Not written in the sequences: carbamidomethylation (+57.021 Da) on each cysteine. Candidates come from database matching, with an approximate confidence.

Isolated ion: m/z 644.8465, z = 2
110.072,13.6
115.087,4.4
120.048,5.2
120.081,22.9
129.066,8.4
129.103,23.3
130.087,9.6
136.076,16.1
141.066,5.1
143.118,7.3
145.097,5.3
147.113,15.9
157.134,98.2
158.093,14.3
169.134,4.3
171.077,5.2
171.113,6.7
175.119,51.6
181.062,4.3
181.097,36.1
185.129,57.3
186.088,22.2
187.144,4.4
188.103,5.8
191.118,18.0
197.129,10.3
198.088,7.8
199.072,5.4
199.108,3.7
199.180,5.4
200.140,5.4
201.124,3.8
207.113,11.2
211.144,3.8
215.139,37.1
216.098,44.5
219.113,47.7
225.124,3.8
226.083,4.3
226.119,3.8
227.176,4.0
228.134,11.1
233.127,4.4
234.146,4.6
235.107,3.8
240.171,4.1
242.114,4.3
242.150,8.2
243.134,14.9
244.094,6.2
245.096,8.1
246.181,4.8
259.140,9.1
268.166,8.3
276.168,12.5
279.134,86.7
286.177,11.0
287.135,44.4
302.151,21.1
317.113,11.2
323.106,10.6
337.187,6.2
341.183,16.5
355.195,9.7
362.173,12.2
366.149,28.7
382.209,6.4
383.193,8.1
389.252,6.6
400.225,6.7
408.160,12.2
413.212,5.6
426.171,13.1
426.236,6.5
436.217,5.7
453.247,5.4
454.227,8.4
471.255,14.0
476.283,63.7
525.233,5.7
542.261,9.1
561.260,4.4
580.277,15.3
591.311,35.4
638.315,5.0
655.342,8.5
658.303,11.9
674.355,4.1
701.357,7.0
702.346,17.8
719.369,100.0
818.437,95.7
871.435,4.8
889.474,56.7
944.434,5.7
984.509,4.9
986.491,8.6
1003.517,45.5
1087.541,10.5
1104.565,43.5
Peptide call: ALTNAVQDSLTR
Est. probability: 99%
Modifications: none
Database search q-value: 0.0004
Protein match: Valine--tRNA ligase (LOC118269317, A0A9R0DXX1)
Protein positions: 167-178
Specificity: one end was not made by the enzyme
Annotated peaks: 719.369: y6+, 157.134: a2+, 818.437: y7+, 476.283: y4+, 185.129: b2+, 889.474: y8+, 175.119: y1+, 1003.517: y9+, 216.098: internal-TN, 287.135: internal-TNA, 1104.565: y10+, 215.139: internal-LT, 591.311: y5+, 186.088: internal-NA, 702.346: y6-NH3+, 158.093: y1-NH3+, 471.255: b5+, 276.168: y2+, 228.134: internal-VQ, 286.177: b3+, 1087.541: y10-NH3+, 197.129: internal-LT-H2O, 259.140: y2-NH3+, 986.491: y9-NH3+, 454.227: b5-NH3+, 268.166: b3-H2O+, 383.193: b4-NH3+, 198.088: internal-TN-H2O, 143.118: internal-AV-CO, 701.357: y6-H2O+, 171.113: internal-AV, 389.252: y3+, 382.209: b4-H2O+, 244.094: internal-QD, 188.103: internal-TN-CO, 413.212: internal-NAVQ, 453.247: b5-H2O+, 200.140: internal-VQ-CO, 187.144: internal-LT-CO, 201.124: internal-SL

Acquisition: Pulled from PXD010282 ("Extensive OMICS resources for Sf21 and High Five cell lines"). Species in the dataset: Spodoptera frugiperda and Trichoplusia ni. Conditions of this sample: strain: Sf21; material: cells; extract: tryptic peptides, high pH reversed-phase prefractionated; method: MaxQuant Andromeda peak list, HCD FTMS. Enzymatic digestion was performed using trypsin. These are deconvoluted peaks, so an ion of higher charge, the precursor included, can appear at its 1+ m/z.